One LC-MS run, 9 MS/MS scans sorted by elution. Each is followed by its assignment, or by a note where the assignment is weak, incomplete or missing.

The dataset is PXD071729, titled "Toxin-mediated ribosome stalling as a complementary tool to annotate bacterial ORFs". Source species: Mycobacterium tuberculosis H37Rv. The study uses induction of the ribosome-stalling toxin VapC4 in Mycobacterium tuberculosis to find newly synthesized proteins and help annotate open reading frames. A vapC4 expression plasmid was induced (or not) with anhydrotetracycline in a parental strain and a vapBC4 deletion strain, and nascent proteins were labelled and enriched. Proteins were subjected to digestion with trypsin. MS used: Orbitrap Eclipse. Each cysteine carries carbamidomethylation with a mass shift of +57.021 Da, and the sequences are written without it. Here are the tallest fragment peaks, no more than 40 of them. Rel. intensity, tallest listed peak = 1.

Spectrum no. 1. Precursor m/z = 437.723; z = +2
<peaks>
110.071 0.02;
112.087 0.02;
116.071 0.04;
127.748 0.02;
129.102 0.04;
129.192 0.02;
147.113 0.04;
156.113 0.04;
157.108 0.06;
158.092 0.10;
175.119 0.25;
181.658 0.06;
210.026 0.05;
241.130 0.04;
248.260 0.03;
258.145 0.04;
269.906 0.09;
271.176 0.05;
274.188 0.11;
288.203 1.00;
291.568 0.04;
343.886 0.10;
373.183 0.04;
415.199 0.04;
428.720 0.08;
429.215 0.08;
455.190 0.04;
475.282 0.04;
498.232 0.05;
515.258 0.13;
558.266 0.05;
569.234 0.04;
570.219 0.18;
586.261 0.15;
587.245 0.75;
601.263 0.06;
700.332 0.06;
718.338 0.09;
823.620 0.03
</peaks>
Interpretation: REEGDLR, 70%
Peak assignments:
<peaks>
110.071 0.02 = unassigned;
112.087 0.02 = R-NH3 immonium;
116.071 0.04 = unassigned;
127.748 0.02 = unassigned;
129.102 0.04 = unassigned;
129.192 0.02 = unassigned;
147.113 0.04 = unassigned;
156.113 0.04 = unassigned;
157.108 0.06 = y1-H2O;
158.092 0.10 = y1-NH3;
175.119 0.25 = y1;
181.658 0.06 = unassigned;
210.026 0.05 = unassigned;
241.130 0.04 = unassigned;
248.260 0.03 = unassigned;
258.145 0.04 = unassigned;
269.906 0.09 = unassigned;
271.176 0.05 = y2-NH3;
274.188 0.11 = unassigned;
288.203 1.00 = y2;
291.568 0.04 = unassigned;
343.886 0.10 = unassigned;
373.183 0.04 = unassigned;
415.199 0.04 = b3;
428.720 0.08 = parent-H2O^2;
429.215 0.08 = parent-NH3^2;
455.190 0.04 = b4-NH3;
475.282 0.04 = unassigned;
498.232 0.05 = unassigned;
515.258 0.13 = unassigned;
558.266 0.05 = unassigned;
569.234 0.04 = b5-H2O;
570.219 0.18 = b5-NH3;
586.261 0.15 = unassigned;
587.245 0.75 = b5;
601.263 0.06 = unassigned;
700.332 0.06 = b6;
718.338 0.09 = y6;
823.620 0.03 = unassigned
</peaks>

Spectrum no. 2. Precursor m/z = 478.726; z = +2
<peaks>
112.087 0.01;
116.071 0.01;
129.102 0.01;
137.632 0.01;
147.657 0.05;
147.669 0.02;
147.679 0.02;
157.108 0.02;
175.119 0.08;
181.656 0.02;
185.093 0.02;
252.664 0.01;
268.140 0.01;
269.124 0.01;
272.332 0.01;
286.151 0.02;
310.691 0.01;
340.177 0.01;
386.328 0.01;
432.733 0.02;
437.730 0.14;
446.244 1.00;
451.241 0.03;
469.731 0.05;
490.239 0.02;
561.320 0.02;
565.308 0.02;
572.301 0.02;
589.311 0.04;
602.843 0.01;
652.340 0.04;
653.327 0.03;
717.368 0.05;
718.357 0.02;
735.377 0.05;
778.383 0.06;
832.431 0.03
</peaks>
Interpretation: unassigned

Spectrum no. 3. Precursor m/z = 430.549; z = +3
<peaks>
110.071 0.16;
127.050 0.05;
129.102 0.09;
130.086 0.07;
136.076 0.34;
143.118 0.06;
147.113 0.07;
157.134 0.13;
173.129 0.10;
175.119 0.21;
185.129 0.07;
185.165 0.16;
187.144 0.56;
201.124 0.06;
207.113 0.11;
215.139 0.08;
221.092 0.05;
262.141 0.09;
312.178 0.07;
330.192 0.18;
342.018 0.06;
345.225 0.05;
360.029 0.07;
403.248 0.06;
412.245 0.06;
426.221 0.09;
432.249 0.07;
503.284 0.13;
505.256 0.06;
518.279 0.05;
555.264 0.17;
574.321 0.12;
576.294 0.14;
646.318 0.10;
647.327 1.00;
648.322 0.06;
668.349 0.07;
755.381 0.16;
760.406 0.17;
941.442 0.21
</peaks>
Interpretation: (+42.01)-M(+15.99)TPAAWAAVASR, 85%
Modifications: acetylation on the N-terminus and oxidation on M1 | Explained intensity: 12%
Peak assignments:
<peaks>
110.071 0.16 = unassigned;
127.050 0.05 = unassigned;
129.102 0.09 = unassigned;
130.086 0.07 = unassigned;
136.076 0.34 = unassigned;
143.118 0.06 = unassigned;
147.113 0.07 = unassigned;
157.134 0.13 = unassigned;
173.129 0.10 = unassigned;
175.119 0.21 = y1;
185.129 0.07 = unassigned;
185.165 0.16 = unassigned;
187.144 0.56 = unassigned;
201.124 0.06 = unassigned;
207.113 0.11 = unassigned;
215.139 0.08 = unassigned;
221.092 0.05 = unassigned;
262.141 0.09 = unassigned;
312.178 0.07 = unassigned;
330.192 0.18 = unassigned;
342.018 0.06 = unassigned;
345.225 0.05 = unassigned;
360.029 0.07 = unassigned;
403.248 0.06 = unassigned;
412.245 0.06 = unassigned;
426.221 0.09 = unassigned;
432.249 0.07 = y4;
503.284 0.13 = y5;
505.256 0.06 = unassigned;
518.279 0.05 = unassigned;
555.264 0.17 = unassigned;
574.321 0.12 = y6;
576.294 0.14 = unassigned;
646.318 0.10 = unassigned;
647.327 1.00 = unassigned;
648.322 0.06 = unassigned;
668.349 0.07 = unassigned;
755.381 0.16 = unassigned;
760.406 0.17 = y7;
941.442 0.21 = unassigned
</peaks>

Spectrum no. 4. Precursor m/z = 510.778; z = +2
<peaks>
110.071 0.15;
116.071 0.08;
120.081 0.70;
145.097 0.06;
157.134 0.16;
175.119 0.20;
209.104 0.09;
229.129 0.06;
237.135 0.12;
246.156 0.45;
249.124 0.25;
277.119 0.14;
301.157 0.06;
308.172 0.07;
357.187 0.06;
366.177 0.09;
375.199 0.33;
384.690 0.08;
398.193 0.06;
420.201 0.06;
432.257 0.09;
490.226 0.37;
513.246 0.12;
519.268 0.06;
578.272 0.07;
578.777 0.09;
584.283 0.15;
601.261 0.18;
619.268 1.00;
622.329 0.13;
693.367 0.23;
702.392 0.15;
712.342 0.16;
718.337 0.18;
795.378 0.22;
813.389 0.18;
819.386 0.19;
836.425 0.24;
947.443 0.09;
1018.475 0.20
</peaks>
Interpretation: AILGDFASAR, 50%
Peak assignments:
<peaks>
110.071 0.15 = unassigned;
116.071 0.08 = unassigned;
120.081 0.70 = F immonium;
145.097 0.06 = unassigned;
157.134 0.16 = a2;
175.119 0.20 = y1;
209.104 0.09 = unassigned;
229.129 0.06 = y2-NH3;
237.135 0.12 = unassigned;
246.156 0.45 = y2;
249.124 0.25 = unassigned;
277.119 0.14 = unassigned;
301.157 0.06 = unassigned;
308.172 0.07 = unassigned;
357.187 0.06 = unassigned;
366.177 0.09 = unassigned;
375.199 0.33 = unassigned;
384.690 0.08 = unassigned;
398.193 0.06 = unassigned;
420.201 0.06 = unassigned;
432.257 0.09 = unassigned;
490.226 0.37 = unassigned;
513.246 0.12 = unassigned;
519.268 0.06 = unassigned;
578.272 0.07 = unassigned;
578.777 0.09 = unassigned;
584.283 0.15 = unassigned;
601.261 0.18 = unassigned;
619.268 1.00 = unassigned;
622.329 0.13 = unassigned;
693.367 0.23 = unassigned;
702.392 0.15 = unassigned;
712.342 0.16 = unassigned;
718.337 0.18 = unassigned;
795.378 0.22 = unassigned;
813.389 0.18 = unassigned;
819.386 0.19 = y8-NH3;
836.425 0.24 = y8;
947.443 0.09 = unassigned;
1018.475 0.20 = unassigned
</peaks>
Likely also present: FEVHAQTVEDEAR, 3+, precursor 510.91. Ions: b2 277.119, y3 375.199, y4 490.226, b4 513.246, b5 584.283, y5 619.268, b6 712.342, y6 718.337, b7 813.389, y8 947.443, y9 1018.475

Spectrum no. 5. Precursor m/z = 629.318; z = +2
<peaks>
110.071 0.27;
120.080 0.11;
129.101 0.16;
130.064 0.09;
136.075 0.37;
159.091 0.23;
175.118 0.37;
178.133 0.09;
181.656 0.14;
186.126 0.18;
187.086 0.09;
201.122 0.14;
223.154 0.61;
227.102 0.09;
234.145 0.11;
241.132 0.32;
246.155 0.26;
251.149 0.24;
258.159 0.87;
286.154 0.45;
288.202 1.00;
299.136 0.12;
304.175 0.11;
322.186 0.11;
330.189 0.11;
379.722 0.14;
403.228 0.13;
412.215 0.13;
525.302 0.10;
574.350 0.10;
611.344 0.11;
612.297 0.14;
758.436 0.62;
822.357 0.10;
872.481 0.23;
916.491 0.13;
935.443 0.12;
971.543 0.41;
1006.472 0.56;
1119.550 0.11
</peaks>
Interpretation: no peptide assigned

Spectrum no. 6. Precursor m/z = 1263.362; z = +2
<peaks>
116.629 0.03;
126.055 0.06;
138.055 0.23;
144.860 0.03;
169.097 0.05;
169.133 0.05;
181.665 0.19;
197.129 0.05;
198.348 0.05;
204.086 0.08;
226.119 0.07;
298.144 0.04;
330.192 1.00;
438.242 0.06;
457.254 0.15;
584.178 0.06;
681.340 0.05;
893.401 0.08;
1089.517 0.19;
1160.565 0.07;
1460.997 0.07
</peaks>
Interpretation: unidentified

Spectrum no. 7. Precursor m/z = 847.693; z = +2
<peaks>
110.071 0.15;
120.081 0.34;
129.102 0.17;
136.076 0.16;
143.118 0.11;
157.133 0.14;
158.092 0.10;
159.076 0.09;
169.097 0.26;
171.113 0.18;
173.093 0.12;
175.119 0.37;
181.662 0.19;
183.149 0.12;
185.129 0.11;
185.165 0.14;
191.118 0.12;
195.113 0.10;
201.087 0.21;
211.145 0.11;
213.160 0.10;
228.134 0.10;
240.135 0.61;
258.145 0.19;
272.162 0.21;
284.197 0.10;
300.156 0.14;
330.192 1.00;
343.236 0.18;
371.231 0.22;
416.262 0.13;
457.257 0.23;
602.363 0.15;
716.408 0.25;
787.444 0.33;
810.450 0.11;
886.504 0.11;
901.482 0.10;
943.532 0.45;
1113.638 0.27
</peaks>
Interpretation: none found

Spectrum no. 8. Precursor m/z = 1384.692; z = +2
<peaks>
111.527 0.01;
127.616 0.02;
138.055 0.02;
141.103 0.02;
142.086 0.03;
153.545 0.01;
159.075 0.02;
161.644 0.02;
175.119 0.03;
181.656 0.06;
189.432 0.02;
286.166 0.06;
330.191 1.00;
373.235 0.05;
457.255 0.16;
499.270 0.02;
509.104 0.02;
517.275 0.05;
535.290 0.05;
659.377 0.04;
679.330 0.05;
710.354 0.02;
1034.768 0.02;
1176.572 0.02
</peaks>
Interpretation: unassigned

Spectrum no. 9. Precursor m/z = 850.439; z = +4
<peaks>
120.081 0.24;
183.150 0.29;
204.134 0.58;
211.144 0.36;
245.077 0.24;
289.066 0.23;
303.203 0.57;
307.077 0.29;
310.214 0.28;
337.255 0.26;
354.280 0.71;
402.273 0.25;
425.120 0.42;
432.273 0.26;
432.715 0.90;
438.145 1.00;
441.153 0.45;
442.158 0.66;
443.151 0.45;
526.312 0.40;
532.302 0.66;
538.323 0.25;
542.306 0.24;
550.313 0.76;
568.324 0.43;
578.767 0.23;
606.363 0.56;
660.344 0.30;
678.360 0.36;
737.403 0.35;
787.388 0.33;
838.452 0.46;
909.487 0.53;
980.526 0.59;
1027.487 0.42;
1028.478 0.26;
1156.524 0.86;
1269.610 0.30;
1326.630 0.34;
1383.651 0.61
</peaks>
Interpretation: no confident match
Some peaks fit a peptide that may have been co-isolated: AAVQRPSSDDELGGPASPLVLDEIAATMGFVVGK, 4+, precursor 850.19. Ions: y2 204.134, y3 303.203, y4 402.273, b5 526.312, y6 606.363, y7 737.403, y8 838.452, y9 909.487, y10 980.526, b10 1027.487, b11 1156.524, b12 1269.610, b13 1326.630, b14 1383.651